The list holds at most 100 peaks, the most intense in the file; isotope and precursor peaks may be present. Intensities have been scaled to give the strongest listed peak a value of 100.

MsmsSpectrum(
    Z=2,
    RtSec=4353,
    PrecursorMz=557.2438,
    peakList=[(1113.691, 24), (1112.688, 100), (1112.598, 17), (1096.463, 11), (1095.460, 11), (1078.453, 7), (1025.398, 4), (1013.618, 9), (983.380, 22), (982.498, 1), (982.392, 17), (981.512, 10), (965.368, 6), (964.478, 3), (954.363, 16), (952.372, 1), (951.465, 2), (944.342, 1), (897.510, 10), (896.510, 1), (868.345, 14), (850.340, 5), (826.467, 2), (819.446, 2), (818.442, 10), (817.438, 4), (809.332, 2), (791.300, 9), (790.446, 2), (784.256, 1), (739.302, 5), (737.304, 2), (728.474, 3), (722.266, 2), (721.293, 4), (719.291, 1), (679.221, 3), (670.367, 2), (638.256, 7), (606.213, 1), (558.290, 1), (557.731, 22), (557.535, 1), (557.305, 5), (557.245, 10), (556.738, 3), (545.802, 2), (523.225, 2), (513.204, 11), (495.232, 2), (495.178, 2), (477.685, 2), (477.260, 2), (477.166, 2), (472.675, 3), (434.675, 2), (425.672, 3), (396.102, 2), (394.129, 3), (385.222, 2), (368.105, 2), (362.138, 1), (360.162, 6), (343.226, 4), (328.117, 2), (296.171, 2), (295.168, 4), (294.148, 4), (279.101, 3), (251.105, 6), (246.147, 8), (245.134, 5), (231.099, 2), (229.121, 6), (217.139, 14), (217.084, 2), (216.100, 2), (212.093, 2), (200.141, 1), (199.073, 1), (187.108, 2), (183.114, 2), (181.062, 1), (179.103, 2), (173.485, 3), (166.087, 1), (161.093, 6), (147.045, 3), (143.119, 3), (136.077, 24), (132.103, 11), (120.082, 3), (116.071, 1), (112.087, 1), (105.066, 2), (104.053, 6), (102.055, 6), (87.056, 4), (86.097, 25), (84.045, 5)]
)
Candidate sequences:
#1 MLDYDTENL (99%)
Mods: none | Elemental formula: C47H72N10O19S | Precursor error: +3.1 ppm | Matched intensity: 31% | Bonds covered: 7 of 8 | Protein: CLIP-associating protein 1 (CLASP1, Q7Z460) | Residues: 1165-1173 | Organism: Homo sapiens | Precursor neutral mass: 1112.473 Da | Order not fixed by the main ion series: M1-L2
Peak labels:
- 84.045: immonium E-H2O
- 86.097: immonium L/I
- 87.056: immonium N
- 102.055: immonium E
- 104.053: immonium M
- 132.103: y1
- 136.077: immonium Y
- 217.139: a2
- 229.121: y2-NH3
- 245.134: b2
- 246.147: y2
- 360.162: b3
- 394.129: internal DYD
- 495.178: internal DYDT
- 495.232: a4
- 523.225: b4
- 557.245: precursor^2
- 638.256: b5
- 721.293: b6-H2O
- 737.304: y6-NH3
- 739.302: b6
- 850.340: b7-H2O
- 868.345: b7
- 965.368: b8-NH3
- 982.392: b8

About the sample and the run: Origin (species): Homo sapiens. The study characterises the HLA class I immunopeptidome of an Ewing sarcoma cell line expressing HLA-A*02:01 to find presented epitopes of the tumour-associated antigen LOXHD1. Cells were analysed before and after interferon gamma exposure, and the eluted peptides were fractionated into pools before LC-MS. Sample details: run type: fraction series; strain: SK-N-MC expressing HLA-A*02:01; material: cells; health: Ewing sarcoma; treatment: untreated; extract: HLA class I peptides (bb7.2 immunoprecipitation); fraction: 9. No enzymatic digestion preceded the measurement of these peptides. Mass spectrometer used: Orbitrap Fusion.